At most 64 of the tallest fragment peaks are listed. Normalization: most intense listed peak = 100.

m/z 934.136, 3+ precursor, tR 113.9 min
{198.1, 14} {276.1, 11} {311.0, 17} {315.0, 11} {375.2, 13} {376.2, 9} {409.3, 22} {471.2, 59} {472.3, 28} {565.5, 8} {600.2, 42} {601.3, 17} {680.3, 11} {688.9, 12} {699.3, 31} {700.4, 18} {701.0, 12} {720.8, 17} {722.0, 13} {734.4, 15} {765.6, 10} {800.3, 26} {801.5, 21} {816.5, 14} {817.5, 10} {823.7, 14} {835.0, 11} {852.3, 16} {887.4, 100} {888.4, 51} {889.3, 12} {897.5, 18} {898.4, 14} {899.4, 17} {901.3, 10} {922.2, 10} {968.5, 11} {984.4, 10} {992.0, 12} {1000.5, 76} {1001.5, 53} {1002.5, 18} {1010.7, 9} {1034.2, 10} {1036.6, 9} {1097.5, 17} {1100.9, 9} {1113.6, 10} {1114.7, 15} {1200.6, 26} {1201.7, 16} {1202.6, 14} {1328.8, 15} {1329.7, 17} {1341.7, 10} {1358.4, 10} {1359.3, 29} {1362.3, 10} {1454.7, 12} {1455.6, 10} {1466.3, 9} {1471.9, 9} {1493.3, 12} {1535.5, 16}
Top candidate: VFQSSANYAENFIQSIISTVEPAQR via the M+1 peak
Confidence: 70%
Close rivals: VFQSSANYAENFIQ[+0.9840]SIISTVEPAQR (5%)
Neutral mass: 2799.386 Da (M+1 peak)
Ion assignments (first sequence): 375.2 [b3], 471.2 [y4], 600.2 [y5], 601.3 [y5 13C], 680.3 [b12++], 699.3 [y6], 700.4 [y6 13C], 734.4 [b7], 800.3 [y7 or b14++], 835.0 [b15-H2O++], 852.3 [y15++], 887.4 [y8], 888.4 [y8 13C], 897.5 [b8], 968.5 [b9], 1000.5 [y9], 1001.5 [y9 13C], 1097.5 [b10], 1113.6 [y10], 1200.6 [y11], 1201.7 [y11 13C], 1328.8 [y12], 1358.4 [b12]

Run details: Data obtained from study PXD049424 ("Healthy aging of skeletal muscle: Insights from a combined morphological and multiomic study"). Organism(s): Homo sapiens. Experimental condition: material: skeletal muscle biopsy; clinical group: healthy (no neuromuscular disorder); extract: whole tissue protein lysate, tryptic digest. The protease used was trypsin. The peptide ions were fragmented by HCD; the mass spectrometer was Orbitrap Fusion Lumos. Expect fragment mass errors of up to 0.5 m/z.